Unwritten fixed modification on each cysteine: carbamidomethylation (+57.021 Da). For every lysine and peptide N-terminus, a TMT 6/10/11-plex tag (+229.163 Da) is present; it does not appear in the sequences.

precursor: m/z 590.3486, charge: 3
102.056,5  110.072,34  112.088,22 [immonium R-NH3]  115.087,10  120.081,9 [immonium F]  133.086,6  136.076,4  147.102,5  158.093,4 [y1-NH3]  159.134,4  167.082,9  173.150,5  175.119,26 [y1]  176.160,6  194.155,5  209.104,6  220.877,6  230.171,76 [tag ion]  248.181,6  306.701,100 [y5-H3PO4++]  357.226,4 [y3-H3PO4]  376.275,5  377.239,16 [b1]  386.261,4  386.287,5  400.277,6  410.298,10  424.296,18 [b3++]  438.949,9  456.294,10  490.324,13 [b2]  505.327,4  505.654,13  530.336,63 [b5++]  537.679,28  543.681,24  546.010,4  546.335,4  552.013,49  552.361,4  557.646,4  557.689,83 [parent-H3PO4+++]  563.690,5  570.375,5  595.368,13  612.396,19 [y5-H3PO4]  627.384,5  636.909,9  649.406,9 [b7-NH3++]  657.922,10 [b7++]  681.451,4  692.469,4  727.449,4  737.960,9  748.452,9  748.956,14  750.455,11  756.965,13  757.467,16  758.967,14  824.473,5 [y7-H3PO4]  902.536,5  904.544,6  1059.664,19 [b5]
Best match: FLKPDVRLS[Phospho]R [0.99]
Modified residues: phosphorylation on S9; Elemental formula: C72[13C]8H136N19[15N]2O21P; Matched intensity: 53%; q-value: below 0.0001; Protein's organism: Mus musculus; Neutral mass: 1768.024 Da

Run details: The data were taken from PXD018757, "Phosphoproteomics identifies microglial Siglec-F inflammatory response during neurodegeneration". Organism: Mus musculus. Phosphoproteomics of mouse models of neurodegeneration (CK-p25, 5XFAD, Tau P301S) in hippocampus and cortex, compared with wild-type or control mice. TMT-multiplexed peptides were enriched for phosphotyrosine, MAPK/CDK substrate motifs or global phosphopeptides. Conditions of this sample: method: TMT labelled, phosphopeptide enrichment, LC-MS/MS. Proteolysis: trypsin. For these spectra the fragmentation method was HCD.